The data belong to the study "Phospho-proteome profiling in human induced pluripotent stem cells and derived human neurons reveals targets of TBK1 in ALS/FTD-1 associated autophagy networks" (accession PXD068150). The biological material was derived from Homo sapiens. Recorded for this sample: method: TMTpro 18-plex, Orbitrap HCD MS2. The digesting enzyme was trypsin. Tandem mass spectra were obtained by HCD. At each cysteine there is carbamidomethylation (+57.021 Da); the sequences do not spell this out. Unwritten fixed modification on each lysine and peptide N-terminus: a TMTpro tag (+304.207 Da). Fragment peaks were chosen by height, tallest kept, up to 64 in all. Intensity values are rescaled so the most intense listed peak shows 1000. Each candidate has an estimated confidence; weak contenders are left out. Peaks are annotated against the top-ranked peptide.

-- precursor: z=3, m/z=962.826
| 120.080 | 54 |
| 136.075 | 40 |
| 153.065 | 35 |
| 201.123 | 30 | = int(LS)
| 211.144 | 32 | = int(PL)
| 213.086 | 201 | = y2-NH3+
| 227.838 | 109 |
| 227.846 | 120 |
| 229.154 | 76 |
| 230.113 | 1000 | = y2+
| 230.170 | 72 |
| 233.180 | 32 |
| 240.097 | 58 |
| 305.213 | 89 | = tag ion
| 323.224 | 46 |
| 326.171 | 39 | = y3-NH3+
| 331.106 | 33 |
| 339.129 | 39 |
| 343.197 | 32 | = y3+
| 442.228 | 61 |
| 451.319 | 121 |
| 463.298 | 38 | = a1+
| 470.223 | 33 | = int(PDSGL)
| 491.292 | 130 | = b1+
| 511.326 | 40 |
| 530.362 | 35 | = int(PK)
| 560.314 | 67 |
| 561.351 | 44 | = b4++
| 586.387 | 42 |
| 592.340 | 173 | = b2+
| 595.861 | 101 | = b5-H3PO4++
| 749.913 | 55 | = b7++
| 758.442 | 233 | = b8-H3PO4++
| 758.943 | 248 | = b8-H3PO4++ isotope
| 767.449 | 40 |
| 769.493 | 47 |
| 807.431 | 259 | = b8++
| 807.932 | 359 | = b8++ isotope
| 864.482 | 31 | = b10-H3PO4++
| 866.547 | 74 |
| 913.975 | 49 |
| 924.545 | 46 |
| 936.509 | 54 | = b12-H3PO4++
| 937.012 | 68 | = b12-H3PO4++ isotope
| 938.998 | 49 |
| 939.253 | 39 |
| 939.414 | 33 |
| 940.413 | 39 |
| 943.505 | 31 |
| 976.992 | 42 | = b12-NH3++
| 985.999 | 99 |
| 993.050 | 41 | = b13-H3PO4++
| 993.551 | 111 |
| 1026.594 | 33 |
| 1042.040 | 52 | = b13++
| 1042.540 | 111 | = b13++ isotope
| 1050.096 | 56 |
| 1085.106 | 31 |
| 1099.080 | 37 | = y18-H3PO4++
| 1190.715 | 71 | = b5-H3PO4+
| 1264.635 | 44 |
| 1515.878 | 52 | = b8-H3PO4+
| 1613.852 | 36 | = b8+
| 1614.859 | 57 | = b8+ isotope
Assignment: WTPKS[+79.9663]PLDPDSGLLSCTLPN 99%
Modified residues: phosphorylation on S5
Intensity explained: 67%
Cleavages seen: 8 of 19
From protein: Sentrin-specific protease 3 (SENP3, Q9H4L4)
Precursor neutral mass: 2885.456 Da
Residues the ladder does not order: P3-K4, S5-L7, P9-L13, L14-T17, P19-N20